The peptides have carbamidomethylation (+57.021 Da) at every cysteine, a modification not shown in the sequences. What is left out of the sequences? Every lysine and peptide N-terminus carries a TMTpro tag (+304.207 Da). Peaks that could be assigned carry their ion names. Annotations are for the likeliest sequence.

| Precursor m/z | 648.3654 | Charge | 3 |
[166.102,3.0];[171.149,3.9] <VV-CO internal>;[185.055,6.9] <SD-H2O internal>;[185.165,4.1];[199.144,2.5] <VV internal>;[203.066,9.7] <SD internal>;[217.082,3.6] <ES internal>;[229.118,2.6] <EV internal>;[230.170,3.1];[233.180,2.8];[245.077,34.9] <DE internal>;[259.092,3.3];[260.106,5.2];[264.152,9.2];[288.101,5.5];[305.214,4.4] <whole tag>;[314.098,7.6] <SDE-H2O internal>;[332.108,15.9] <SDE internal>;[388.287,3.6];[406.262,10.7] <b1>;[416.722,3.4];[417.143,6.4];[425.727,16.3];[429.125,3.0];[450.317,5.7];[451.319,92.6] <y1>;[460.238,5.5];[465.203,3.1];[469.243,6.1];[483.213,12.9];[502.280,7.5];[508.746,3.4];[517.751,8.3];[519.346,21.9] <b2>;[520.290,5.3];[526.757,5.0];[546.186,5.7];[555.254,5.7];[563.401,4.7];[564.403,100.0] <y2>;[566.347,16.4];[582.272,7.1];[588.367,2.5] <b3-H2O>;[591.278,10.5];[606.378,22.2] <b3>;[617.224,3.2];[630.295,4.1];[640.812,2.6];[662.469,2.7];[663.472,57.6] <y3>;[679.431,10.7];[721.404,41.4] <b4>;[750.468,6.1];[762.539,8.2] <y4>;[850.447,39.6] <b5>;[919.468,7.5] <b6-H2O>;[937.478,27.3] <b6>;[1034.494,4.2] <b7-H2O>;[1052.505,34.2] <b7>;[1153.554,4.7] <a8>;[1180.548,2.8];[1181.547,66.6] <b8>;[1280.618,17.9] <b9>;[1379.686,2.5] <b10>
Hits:
* TLSDESDEVVLK [0.99]
Theoretical neutral mass: 1942.0756 Da
Matched intensity: 75%
Backbone bonds with an ion: 11 of 11
Protein's organism: Mus musculus
Stretches of unproven order: none

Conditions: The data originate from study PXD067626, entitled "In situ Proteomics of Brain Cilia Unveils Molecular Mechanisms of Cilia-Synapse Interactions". Species: Mus musculus. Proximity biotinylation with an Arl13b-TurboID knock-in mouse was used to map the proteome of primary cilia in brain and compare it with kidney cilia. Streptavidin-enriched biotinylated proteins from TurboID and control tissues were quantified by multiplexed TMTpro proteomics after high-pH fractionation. Experimental condition: extract: streptavidin-enriched biotinylated proteins; fraction: fraction 1. Proteolytic enzyme: trypsin. The spectra were recorded with HCD fragmentation.